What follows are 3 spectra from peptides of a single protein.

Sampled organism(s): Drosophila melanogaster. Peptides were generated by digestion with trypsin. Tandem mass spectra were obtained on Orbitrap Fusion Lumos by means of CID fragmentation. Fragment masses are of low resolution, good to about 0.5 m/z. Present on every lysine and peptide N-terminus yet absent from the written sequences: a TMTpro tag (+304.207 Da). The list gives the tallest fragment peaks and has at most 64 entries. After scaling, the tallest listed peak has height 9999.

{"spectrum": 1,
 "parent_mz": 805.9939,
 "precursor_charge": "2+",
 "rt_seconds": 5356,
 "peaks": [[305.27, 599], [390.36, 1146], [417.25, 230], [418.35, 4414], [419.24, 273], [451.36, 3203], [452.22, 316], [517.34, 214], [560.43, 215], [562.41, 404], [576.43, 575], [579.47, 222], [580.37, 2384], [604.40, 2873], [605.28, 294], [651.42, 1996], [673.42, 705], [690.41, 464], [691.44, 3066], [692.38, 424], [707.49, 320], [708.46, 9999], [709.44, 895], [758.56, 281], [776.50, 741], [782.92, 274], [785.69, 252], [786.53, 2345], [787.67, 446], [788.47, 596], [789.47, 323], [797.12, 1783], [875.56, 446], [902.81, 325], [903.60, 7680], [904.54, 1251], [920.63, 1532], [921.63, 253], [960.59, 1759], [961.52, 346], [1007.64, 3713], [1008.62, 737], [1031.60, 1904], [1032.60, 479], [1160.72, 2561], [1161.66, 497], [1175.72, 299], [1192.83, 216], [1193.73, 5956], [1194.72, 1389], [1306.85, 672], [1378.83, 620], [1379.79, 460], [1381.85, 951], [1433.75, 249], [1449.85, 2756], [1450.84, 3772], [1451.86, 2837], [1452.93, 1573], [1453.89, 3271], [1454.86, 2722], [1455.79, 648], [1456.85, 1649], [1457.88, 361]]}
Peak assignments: 708.46: y4, 903.60: b5, 1193.73: y8, 418.35: b1, 1007.64: y7, 451.36: y1, 691.44: b3, 604.40: b2, 1160.72: b8, 580.37: y2, 786.53: b4-H2O, 651.42: y3, 1031.60: b7, 797.12: p-H2O(2+), 960.59: b6, 920.63: y6, 1194.72: y8+i, 904.54: b5+i, 390.36: a1, 709.44: y4+i, 776.50: a4, 1008.62: y7+i, 673.42: b3-H2O, 576.43: a2, 1161.66: b8+i, 1032.60: b7+i, 690.41: y4-H2O, 875.56: a5, 787.67: b4-H2O+i, 692.38: b3+i, 562.41: y2-H2O, 961.52: b6+i, 452.22: y1+i, 1175.72: y8-H2O, 605.28: b2+i, 419.24: b1+i, 921.63: y6+i
Candidates, best first: {"LWSLVGAEK": "almost certain"}

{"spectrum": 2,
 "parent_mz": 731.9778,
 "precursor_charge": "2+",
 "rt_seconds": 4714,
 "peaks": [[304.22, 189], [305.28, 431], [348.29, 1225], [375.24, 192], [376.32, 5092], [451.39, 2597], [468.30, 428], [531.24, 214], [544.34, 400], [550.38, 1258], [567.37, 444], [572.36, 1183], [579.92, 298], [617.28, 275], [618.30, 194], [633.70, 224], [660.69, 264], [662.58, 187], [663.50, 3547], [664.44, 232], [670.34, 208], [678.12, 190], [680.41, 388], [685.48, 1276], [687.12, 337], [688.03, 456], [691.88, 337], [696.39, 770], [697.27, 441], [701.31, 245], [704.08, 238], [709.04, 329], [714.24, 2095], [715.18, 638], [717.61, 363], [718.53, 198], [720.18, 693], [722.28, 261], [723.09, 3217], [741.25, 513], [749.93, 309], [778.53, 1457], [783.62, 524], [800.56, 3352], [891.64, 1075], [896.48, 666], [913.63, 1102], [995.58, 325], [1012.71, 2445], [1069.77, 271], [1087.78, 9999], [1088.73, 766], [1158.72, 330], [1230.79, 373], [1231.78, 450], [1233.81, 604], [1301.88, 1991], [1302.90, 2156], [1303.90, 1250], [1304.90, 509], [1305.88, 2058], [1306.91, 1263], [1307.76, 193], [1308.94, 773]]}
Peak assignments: 1087.78: y7, 376.32: b1, 663.50: y3, 800.56: b5, 723.09: p-H2O(2+), 451.39: y1, 1012.71: b7, 778.53: y4, 685.48: b4, 550.38: y2, 348.29: a1, 572.36: b3, 913.63: b6, 891.64: y5, 1088.73: y7+i, 1069.77: y7-H2O, 664.44: y3+i
Candidates, best first: {"APVIDLVK": "almost certain"}

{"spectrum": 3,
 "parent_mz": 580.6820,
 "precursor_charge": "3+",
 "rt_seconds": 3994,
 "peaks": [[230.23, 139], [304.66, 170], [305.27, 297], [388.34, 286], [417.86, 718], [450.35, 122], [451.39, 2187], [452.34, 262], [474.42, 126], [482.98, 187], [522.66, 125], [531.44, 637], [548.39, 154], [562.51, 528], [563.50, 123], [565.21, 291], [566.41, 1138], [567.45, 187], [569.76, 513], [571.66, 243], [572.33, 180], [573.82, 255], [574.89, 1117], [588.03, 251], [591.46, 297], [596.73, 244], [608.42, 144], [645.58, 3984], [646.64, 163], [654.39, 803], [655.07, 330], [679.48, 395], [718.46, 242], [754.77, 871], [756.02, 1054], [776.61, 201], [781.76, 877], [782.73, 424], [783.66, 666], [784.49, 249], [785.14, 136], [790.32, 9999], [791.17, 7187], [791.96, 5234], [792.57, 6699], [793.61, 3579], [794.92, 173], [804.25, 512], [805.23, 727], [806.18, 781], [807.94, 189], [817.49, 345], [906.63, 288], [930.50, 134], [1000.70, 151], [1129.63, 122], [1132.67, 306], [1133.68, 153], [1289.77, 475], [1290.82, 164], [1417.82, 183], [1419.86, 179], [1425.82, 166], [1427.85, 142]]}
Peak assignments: 645.58: b8(2+), 451.39: y1, 566.41: y2, 574.89: p-H2O(3+), 417.86: b4(2+), 531.44: b6(2+), 1289.77: b8, 679.48: y3, 817.49: b4-NH3, 1132.67: y7, 591.46: b2-NH3, 906.63: y5, 388.34: y4-H2O(2+), 452.34: b1, 588.03: b7(2+), 567.45: y2+i, 1290.82: b8+i, 1133.68: y7+i, 608.42: b2
Candidates, best first: {"FRPEINLDK": "almost certain"}

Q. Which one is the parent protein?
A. Large ribosomal subunit protein uL15 (RpL27A, P41092).

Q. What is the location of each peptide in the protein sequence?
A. FRPEINLDK (70-78), LWSLVGAEK (79-87), APVIDLVK (99-106).

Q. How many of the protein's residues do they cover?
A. Of the 149 residues in the protein, the peptides cover 26, or 17%.